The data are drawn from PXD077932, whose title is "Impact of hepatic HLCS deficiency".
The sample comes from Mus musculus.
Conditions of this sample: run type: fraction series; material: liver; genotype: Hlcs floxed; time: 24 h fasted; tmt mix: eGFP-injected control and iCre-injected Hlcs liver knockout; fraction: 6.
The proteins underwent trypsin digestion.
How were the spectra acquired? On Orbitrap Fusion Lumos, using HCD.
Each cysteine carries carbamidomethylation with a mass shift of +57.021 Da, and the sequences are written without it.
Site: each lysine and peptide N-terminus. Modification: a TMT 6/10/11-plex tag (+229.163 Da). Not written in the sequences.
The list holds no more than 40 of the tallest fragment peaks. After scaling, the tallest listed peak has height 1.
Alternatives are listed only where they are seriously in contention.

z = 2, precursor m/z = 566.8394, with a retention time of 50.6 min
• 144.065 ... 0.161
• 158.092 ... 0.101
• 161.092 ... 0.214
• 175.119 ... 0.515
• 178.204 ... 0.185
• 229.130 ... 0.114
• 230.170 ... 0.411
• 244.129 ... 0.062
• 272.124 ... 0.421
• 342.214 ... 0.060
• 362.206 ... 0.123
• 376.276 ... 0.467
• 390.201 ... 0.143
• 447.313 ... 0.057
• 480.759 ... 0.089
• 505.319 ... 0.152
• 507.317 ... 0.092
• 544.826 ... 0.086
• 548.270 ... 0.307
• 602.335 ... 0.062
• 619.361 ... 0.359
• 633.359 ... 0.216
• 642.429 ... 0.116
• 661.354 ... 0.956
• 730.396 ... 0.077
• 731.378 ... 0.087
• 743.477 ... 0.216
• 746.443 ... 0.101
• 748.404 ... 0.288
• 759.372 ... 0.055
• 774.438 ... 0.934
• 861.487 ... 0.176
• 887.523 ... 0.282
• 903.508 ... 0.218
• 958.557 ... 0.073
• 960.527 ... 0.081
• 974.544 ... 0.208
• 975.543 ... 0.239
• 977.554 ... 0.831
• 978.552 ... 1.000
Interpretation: CTGLLLAR [firm, 99%]
Formula: C46[13C]4H90N13[15N]O13S | Theoretical neutral mass: 1131.6637 Da | Precursor error: +0.5 ppm | Explained intensity: 45% | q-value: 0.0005 | Protein's organism: Mus musculus | Observed mass: 1131.664 Da | Specificity: one end was not made by the enzyme | Residues the ladder does not order: none
Fragment ions: {"175.119": "y1", "642.429": "y6", "743.477": "y7", "390.201": "b1", "548.270": "b3", "661.354": "b4", "774.438": "b5", "887.523": "b6", "958.557": "b7", "158.092": "y1-17", "229.130": "y2-17", "342.214": "y3-17", "362.206": "a1", "633.359": "a4", "746.443": "a5", "230.170": "whole tag"}